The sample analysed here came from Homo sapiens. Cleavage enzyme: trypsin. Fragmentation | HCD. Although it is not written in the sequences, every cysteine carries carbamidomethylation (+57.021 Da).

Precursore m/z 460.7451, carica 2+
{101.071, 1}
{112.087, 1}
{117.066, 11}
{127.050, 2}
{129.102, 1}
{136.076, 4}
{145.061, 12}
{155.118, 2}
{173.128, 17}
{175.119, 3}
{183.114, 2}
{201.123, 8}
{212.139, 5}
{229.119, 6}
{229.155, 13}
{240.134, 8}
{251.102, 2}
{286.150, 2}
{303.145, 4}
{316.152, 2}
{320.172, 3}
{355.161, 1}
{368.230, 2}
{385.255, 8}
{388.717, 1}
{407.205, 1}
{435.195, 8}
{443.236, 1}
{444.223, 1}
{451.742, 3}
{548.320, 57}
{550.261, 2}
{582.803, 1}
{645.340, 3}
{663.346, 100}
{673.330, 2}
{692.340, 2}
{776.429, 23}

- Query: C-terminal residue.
  It is leucine or isoleucine (L/I).

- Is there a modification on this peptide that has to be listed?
  Negative.

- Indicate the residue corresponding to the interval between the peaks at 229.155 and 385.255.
  They sit 156.100 apart, and that matches arginine (R) (residue mass 156.101).

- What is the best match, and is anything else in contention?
  GSLDYRPL
Est. probability: 99%

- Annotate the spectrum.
  immonium R-NH3 (112.087), a2 (117.066), b2-H2O (127.050), immonium Y (136.076), b2 (145.061), SL-CO internal (173.128), SL-H2O internal (183.114), SL internal (201.123), LD internal (229.119), y2 (229.155), b3-H2O (240.134), SLD internal (316.152), YR internal (320.172), b4-H2O (355.161), y3-NH3 (368.230), y3 (385.255), y6++ (388.717), parent-H2O++ (451.742), y4 (548.320), y5-H2O (645.340), y5 (663.346), b6 (692.340), y6 (776.429)

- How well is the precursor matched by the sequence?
  The calculated m/z is 460.7454, so the error is -0.7 ppm.

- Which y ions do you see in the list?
  y2, y3, y4, y5 and y6.